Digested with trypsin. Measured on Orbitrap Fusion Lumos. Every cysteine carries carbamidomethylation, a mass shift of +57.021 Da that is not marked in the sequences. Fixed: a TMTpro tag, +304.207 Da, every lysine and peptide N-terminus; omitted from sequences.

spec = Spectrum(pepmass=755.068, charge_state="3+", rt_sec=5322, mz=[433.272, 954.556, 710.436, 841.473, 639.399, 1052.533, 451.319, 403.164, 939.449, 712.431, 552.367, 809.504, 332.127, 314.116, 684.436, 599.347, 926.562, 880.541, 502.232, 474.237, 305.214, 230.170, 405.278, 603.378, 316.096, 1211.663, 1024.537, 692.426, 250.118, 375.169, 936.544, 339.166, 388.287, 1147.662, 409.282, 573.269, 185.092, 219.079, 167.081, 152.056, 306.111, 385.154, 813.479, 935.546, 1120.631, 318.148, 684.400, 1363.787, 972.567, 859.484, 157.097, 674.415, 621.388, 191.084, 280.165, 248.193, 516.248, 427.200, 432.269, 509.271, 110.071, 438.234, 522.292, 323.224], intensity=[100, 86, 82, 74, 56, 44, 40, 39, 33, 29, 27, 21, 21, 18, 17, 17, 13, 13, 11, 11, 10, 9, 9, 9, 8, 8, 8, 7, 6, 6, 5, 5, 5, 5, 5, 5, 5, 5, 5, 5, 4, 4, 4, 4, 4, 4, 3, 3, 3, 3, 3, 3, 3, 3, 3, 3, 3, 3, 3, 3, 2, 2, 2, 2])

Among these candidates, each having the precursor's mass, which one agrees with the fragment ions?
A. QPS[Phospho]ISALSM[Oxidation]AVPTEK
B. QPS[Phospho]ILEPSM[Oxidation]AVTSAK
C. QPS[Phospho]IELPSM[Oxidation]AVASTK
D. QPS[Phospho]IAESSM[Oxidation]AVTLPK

C; QPS[Phospho]IELPSM[Oxidation]AVASTK. b and y ions with a match: 2 for A, 7 for B, 10 for C and 2 for D.

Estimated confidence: 0.99
Matched peaks: 157.097 [int. PS-CO], 167.081 [int. PS-H2O], 185.092 [int. PS], 191.084 [int. M[Oxidation]A-CO], 219.079 [int. M[Oxidation]A], 305.214 [intact tag], 306.111 [int. SM[Oxidation]A], 314.116 [int. PSM[Oxidation]-H2O], 318.148 [int. M[Oxidation]AV], 332.127 [int. PSM[Oxidation]], 403.164 [int. PSM[Oxidation]A], 405.278 [a1+], 433.272 [b1+], 451.319 [y1+], 502.232 [int. PSM[Oxidation]AV], 552.367 [y2+], 573.269 [int. PSM[Oxidation]AVA], 599.347 [b3-H3PO4+], 621.388 [y3-H2O+], 639.399 [y3+], 692.426 [y4-H2O+], 710.436 [y4+], 712.431 [b4-H3PO4+], 809.504 [y5+], 841.473 [b5-H3PO4+], 880.541 [y6+], 939.449 [b5+], 954.556 [b6-H3PO4+], 1024.537 [a6+], 1052.533 [b6+], 1147.662 [y9-CH4SO+], 1211.663 [y9+]